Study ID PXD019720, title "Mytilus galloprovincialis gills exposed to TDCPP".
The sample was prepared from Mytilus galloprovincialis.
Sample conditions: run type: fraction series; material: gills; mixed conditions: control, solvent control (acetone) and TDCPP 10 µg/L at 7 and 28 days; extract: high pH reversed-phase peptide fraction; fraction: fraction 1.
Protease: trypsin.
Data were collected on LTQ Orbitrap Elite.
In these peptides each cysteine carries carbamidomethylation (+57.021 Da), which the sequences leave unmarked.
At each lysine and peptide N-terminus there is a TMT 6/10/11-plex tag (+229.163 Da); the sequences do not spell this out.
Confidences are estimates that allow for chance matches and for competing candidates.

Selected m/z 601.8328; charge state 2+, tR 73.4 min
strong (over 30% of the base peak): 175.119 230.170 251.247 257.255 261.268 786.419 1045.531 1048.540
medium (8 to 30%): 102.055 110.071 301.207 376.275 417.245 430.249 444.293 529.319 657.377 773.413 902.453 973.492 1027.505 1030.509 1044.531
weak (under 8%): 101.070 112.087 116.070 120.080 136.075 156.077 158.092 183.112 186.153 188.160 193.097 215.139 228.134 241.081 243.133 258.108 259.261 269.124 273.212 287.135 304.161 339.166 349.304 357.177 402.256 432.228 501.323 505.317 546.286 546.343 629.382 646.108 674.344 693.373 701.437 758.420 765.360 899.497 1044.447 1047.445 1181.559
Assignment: AEVQELER
Chance of being right: 0.99
Share of listed intensity explained: 37%
Precursor neutral mass: 1201.651 Da
Order taken from the database: none
Ion assignments:
175.12,y1
304.16,y2
417.25,y3
546.29,y4
674.34,y5
773.41,y6
902.45,y7
301.21,b1
430.25,b2
529.32,b3
657.38,b4
786.42,b5
899.50,b6
158.09,y1-NH3
287.14,y2-NH3
273.21,a1
402.26,a2
501.32,a3
629.38,a4
758.42,a5
339.17,internal EVQ-H2O
357.18,internal EVQ
101.07,immonium Q
102.06,immonium E
112.09,immonium R-NH3
230.17,cleaved tag